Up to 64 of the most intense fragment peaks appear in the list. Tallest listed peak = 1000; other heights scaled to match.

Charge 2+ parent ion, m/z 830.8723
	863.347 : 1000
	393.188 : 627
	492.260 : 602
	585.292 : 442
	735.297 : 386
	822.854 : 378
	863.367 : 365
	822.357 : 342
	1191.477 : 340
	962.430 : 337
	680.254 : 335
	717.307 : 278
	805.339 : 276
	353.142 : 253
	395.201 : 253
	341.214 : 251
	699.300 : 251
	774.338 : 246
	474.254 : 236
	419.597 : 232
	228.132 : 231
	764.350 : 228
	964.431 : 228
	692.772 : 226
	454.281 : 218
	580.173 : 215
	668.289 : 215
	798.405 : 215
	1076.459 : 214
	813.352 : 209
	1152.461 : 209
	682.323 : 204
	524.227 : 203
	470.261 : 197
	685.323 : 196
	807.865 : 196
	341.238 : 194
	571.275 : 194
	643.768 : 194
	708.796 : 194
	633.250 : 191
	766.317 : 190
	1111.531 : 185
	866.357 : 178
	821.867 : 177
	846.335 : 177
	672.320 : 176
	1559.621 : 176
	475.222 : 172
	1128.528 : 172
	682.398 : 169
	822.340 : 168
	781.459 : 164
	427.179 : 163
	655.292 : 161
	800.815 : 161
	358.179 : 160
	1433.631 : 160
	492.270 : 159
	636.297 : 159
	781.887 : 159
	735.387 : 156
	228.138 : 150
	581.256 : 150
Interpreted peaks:
393.188: y3
492.260: y4
735.297: y5
863.347: y6
962.430: y7
1076.459: y8
1191.477: y9
1433.631: y11
717.307: y11++
774.338: y12++
228.132: b2
341.214: b3
470.261: b4
585.292: b5
798.405: b7
474.254: y4-H2O
846.335: y6-NH3
708.796: y11-NH3++
1152.461: b9-NH3
781.887: parent-H3PO4++
821.867: parent-H2O++
822.357: parent-NH3++
822.854: parent-NH3++ 13C
Top candidate: INLEDNVQY[Phospho]VSMR
Certainty: very high, 99%
Modified residues: phosphorylation on Y9
Monoisotopic mass: 1659.7328 Da
Explained intensity: 47%
Bond coverage: 10 of 12
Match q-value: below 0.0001
Protein's organism: Homo sapiens
Residues whose order the peaks leave open: S11-R13

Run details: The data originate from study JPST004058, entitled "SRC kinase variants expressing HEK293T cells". The sample material stems from Homo sapiens. Sample conditions: strain: HEK293T; material: cell lysate; extract: TiO2 phosphopeptide enrichment. Digest: trypsin.